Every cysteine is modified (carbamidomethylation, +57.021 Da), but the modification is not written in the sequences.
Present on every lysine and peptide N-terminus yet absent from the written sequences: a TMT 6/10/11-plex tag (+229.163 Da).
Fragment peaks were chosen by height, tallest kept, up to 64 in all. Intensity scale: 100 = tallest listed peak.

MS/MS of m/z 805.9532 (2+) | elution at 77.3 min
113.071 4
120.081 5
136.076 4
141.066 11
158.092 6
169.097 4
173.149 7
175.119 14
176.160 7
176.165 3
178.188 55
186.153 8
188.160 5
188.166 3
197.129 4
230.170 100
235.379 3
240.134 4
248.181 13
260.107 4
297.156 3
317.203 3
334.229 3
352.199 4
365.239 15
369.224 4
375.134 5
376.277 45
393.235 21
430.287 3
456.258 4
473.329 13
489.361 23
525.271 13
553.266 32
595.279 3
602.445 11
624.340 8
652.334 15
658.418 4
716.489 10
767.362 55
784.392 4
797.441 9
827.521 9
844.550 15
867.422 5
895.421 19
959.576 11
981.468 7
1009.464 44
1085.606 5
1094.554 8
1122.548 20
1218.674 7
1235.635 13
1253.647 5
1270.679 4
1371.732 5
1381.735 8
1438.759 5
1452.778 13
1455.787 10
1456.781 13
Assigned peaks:
230.170: cleaved tag
767.362: b4
376.277: y1
1009.464: b6
553.266: b2
489.361: y2
393.235: b1
1122.548: b7
895.421: b5
652.334: b3
365.239: a1
844.550: y5
525.271: a2
1235.635: b8
602.445: y3
959.576: y6
716.489: y4
797.441: parent-NH3++
827.521: y5-NH3
624.340: a3
1094.554: a7
1218.674: y8
981.468: a6
867.422: a5
375.134: CVD internal
260.107: CV internal
136.076: immonium Y
Ranked matches:
1. YCVDQNLLK: very high
PTMs: only the fixed ones
Error: +0.9 ppm
Backbone bonds with an ion: 8 of 8
Protein match: Thimet oligopeptidase (THOP1, P52888)
Organism: Homo sapiens

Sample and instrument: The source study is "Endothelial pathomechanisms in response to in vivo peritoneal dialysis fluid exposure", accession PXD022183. The sample was sourced from Homo sapiens. Proteolysis: trypsin. Mass spectrometer Q Exactive, fragmentation HCD.